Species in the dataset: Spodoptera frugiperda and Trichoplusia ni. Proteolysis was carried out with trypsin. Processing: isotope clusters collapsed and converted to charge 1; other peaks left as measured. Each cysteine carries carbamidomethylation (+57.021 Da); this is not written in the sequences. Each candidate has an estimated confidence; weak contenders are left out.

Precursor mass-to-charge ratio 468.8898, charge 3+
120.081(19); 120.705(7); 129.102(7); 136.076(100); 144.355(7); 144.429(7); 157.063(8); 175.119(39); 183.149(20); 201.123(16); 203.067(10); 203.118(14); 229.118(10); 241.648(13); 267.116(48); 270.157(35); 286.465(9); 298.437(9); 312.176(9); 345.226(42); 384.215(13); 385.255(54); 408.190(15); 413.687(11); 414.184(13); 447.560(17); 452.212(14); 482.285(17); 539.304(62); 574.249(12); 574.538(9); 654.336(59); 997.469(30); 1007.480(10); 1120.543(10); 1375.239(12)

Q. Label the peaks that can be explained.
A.
120.081	imm. F
175.119	y1+
201.123	int(LD-CO)
229.118	int(LD)
241.648	y4++
267.116	a2+
270.157	y5++
345.226	y3+
384.215	y7++
408.190	b3+
447.560	prec-CH4SO+++
482.285	y4+
539.304	y5+
574.249	b5-CH4SO+
654.336	y6+
997.469	y9+

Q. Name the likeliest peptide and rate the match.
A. M(+15.99)FLDDLDGHVAR - confident

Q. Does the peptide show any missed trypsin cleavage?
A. No missed sites.

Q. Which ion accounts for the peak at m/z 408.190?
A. m/z 408.190 = b3+; the first 3 residues (MFL), charge 1+.